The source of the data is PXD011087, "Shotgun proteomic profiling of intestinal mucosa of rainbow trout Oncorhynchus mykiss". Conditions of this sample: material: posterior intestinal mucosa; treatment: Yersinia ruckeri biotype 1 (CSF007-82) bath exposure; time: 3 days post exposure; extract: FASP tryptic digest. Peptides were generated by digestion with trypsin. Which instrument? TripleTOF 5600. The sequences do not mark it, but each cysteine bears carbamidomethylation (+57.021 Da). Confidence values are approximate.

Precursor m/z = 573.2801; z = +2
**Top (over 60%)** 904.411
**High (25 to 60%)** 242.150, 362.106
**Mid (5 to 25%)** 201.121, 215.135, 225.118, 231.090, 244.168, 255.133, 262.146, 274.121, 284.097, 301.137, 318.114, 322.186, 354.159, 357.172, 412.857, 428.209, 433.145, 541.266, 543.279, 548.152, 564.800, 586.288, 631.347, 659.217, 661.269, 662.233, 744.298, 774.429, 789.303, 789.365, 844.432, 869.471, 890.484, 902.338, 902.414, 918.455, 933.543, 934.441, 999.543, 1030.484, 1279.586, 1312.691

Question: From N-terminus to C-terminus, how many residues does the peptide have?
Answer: A total of 10 residues.

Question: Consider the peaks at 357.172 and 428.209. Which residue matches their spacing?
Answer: The distance between the peaks is 71.037, which fits the residue mass of alanine (A), 71.037.

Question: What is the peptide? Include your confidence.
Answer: LQDAMDDLKP
P(correct): 99%

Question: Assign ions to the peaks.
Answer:
* 904.411 = y8
* 242.150 = b2
* 244.168 = y2
* 1030.484 = b9
* 428.209 = b4
* 357.172 = b3
* 789.303 = b7